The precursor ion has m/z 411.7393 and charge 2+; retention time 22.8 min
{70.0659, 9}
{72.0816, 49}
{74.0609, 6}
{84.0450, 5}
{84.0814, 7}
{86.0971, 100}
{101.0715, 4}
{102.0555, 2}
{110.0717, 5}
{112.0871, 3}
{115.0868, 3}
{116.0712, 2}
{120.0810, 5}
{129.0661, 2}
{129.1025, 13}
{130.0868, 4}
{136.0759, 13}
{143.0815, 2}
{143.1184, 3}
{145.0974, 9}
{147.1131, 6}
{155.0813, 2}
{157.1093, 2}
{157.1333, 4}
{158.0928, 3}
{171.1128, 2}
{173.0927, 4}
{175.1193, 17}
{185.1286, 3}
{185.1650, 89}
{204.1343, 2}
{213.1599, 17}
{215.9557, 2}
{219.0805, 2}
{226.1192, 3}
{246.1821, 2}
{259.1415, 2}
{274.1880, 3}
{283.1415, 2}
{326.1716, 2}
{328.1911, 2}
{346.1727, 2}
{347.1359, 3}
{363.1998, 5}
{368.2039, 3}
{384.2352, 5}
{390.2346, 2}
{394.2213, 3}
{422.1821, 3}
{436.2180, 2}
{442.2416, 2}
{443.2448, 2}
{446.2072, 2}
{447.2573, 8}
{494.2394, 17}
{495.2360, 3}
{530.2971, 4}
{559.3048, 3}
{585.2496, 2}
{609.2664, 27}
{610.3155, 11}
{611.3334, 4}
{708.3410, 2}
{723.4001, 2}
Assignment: VLYGGSVK
Certainty: 99%
Calculated mass: 821.4647 Da; Mass error: -0.8 ppm; Share of listed intensity explained: 61%; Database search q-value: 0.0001; Protein: Triosephosphate isomerase (tpiA, Q0RH07); Protein's organism: Frankia alni
Assignments: 72.0816 is imm(V), 84.0814 is imm(K-NH3), 86.0971 is imm(L/I), 129.1025 is y1-H2O, 130.0868 is y1-NH3, 136.0759 is imm(Y), 147.1131 is y1, 185.1650 is a2, 213.1599 is b2, 246.1821 is y2, 390.2346 is y4, 447.2573 is y5, 610.3155 is y6, 723.4001 is y7

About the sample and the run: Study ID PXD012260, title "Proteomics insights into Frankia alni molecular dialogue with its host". This one is from Frankia alni ACN14a. The proteins had been digested by trypsin. Run on Q Exactive.